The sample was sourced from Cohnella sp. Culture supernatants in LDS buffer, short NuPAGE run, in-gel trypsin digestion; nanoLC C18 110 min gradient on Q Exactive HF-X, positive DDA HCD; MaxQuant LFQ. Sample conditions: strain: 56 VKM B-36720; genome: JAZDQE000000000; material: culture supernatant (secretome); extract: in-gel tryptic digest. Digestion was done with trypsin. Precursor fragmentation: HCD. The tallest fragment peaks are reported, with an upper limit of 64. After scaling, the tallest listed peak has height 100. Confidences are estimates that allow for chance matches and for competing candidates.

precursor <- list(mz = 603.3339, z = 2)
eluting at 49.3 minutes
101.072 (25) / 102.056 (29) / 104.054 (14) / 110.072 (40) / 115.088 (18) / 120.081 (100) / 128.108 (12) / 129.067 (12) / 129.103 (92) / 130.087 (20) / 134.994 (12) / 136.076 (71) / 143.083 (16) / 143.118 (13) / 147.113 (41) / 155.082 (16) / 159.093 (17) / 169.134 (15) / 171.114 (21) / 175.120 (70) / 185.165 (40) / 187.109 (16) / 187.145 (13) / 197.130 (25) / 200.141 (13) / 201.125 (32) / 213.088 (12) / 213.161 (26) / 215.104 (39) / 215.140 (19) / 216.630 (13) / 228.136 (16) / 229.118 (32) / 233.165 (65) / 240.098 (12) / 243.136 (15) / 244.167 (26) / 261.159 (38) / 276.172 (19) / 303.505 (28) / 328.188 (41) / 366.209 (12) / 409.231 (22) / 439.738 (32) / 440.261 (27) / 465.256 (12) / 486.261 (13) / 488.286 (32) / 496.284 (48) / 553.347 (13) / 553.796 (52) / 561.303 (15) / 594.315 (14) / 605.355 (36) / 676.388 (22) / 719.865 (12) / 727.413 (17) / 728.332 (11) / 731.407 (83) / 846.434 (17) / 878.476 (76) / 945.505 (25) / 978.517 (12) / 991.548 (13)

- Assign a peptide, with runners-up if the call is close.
  VDIFKDIAER (confidence 99%)

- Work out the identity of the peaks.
  y1: 175.12
y4: 488.29
y6: 731.41
y6^2: 366.21
y7: 878.48
y7^2: 439.74
y8^2: 496.28
y9^2: 553.80
b2: 215.10
b3: 328.19
a2: 187.11
imm. E: 102.06
imm. F: 120.08

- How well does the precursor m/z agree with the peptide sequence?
  The error is +6.7 ppm relative to the theoretical m/z of 603.3299.